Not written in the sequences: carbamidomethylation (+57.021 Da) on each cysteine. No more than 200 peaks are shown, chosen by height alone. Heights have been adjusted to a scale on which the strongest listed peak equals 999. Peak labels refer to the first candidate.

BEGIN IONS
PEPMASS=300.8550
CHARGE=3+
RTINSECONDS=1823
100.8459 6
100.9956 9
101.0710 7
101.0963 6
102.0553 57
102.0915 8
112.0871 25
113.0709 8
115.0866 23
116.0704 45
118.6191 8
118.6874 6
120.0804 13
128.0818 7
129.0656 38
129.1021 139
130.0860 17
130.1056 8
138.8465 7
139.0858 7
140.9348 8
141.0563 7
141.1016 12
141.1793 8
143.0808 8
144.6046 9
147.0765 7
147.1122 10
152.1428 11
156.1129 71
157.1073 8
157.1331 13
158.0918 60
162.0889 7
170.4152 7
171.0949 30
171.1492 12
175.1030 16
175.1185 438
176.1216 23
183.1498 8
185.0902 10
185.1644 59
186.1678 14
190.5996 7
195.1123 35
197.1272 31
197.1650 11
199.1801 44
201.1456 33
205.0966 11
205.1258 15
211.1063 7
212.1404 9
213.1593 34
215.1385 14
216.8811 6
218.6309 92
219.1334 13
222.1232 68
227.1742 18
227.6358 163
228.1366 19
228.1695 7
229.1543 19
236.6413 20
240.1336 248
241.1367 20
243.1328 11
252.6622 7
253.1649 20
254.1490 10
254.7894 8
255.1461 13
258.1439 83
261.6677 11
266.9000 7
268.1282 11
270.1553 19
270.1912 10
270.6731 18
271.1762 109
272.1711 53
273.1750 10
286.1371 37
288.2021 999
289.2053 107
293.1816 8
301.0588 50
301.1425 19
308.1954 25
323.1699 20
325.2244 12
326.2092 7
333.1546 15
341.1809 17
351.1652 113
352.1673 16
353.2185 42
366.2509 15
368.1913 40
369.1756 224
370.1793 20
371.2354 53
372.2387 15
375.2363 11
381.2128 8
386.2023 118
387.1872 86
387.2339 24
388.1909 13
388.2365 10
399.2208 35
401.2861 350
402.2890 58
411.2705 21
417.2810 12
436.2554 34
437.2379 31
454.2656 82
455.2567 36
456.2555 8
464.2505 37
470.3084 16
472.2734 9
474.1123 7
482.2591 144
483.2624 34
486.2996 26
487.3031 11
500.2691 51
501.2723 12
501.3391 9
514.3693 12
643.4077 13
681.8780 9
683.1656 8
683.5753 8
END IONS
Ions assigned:
ion	m/z
y_1	175.1185
y_2	288.2021
y_2++	144.6046
y_3	401.2861
y_3++	201.1456
y_4	514.3693
y_5	643.4077
b_2	258.1439
b_3	387.1872
b_4	500.2691
y_1-H2O	157.1073
y_1-NH3	158.0918
y_2-H2O	270.1912
y_2-NH3	271.1762
b_2-H2O	240.1336
b_3-H2O	369.1756
b_3-H2O++	185.0902
b_4-H2O	482.2591
a_1	102.0553
a_4	472.2734
int(IL-CO)	199.1801
int(EI-CO)	215.1385
int(IL)	227.1742
int(EI)	243.1328
imm(R-NH3)	112.0871
y_1 isotope	176.1216
b_2-H2O isotope	241.1367
y_2 isotope	289.2053
b_3-H2O isotope	370.1793
b_3 isotope	388.1909
y_3 isotope	402.2890
b_4-H2O isotope	483.2624
b_4 isotope	501.2723
Possible peptides:
  EKEILLR, 0.80

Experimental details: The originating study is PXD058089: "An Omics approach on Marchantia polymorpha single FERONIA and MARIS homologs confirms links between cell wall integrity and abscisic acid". The sample derives from Marchantia polymorpha. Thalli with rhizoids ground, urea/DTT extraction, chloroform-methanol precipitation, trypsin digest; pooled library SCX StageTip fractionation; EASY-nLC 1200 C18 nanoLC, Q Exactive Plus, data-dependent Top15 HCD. The sample: run type: fraction series; material: thallus with rhizoids; pooled conditions: Tak-1, Tak-2, Mpfer-1, Mpmri-1; extract: strong cation exchange fractionation; fraction: SCX fraction 8. Enzyme used for proteolysis: trypsin. Spectra were acquired by HCD fragmentation; the instrument was Q Exactive Plus.